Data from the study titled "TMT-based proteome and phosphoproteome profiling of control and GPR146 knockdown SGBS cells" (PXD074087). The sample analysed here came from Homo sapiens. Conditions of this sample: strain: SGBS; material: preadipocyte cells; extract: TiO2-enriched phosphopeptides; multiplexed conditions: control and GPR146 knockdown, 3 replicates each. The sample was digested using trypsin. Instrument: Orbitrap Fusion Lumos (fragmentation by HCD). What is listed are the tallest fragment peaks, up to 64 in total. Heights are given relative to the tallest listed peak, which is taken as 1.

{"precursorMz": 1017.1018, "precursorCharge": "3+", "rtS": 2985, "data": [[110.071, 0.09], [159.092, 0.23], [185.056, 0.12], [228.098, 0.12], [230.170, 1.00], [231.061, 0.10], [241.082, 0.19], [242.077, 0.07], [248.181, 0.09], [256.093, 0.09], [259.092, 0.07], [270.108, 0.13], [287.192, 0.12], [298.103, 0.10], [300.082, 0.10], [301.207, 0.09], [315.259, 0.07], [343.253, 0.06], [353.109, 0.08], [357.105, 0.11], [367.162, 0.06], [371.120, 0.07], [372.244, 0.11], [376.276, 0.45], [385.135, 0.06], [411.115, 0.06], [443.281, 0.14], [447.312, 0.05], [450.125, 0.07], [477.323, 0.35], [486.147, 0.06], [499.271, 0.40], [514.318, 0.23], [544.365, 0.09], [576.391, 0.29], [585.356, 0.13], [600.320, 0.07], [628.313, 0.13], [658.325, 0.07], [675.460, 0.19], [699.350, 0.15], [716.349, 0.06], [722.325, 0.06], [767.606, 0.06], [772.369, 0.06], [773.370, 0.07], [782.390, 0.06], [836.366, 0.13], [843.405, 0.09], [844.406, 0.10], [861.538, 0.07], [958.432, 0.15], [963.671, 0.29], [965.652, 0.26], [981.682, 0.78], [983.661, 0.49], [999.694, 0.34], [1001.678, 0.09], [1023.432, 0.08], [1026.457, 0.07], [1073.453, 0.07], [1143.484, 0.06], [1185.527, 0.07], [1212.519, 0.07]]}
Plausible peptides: {"[TMT6plex]-GPDEAM[Oxidation]EDGEEGS[Phospho]DDEAEWVVTK[TMT6plex]": "90%"}
Elemental formula: C118[13C]8H192N27[15N]2O54PS
Monoisotopic mass: 3048.2837 Da
Precursor mass error: -0.0 ppm
Matched intensity: 37%
Cleavages seen: 9 of 22
Protein match: EH domain-containing protein 2 (EHD2, Q9NZN4)
Species: Homo sapiens
Neutral mass: 3048.284 Da
Order taken from the database: P2-D3, M6-E18
Explained peaks: imm(W) 159.092, whole tag 230.170, b1 287.192, y1 376.276, y2 477.323, b3 499.271, y3 576.391, a4 600.320, b4 628.313, y4 675.460, b5 699.350, b6-CH4SO 782.390, y5 861.538, b8-CH4SO 1026.457, b10-CH4SO 1212.519